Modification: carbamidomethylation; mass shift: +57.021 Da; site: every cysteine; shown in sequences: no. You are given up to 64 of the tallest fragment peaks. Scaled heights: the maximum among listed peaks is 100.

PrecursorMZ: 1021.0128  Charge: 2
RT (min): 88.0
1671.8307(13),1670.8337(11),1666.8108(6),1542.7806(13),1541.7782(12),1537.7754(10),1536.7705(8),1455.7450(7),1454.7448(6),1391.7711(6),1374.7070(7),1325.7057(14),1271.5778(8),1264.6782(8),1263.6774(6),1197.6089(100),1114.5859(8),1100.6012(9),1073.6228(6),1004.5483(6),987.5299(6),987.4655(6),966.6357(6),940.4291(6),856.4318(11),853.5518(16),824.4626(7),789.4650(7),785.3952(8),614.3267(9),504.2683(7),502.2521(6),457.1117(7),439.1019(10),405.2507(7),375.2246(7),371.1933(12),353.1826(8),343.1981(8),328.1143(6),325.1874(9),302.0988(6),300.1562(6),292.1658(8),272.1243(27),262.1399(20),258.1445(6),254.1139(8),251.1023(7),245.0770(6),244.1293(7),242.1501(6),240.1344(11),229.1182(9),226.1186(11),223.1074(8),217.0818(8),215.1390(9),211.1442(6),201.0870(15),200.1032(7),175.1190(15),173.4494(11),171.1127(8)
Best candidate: EAAVESEKPLMASVFYNR
How sure: toss-up, 45%
Close rivals: EAAVESEKPIMASVFYNR [toss-up, 45%]
The I/L forms fit the peaks equally well.
Peak identities (first sequence):
ion	m/z
y10	1197.6089
b3	272.1243
y1	175.1190
b2	201.0870
y11	1325.7057
y14 isotope	1671.8307
y13 isotope	1542.7806
b4	371.1933
y13	1541.7782
int ASV-H2O	240.1344
y14	1670.8337
y7	856.4318
b4-H2O	353.1826
a4	343.1981
b3-H2O	254.1139
y6	785.3952
y12 isotope	1455.7450
a3	244.1293
int AAV	242.1501
int AVE	300.1562
y12	1454.7448
int ASV	258.1445
y8	987.4655

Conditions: Organism(s): Fusobacterium nucleatum subsp. nucleatum ATCC 23726. The peptides come from proteins digested with trypsin. The measurements used Orbitrap Fusion as the mass spectrometer and HCD for fragmentation.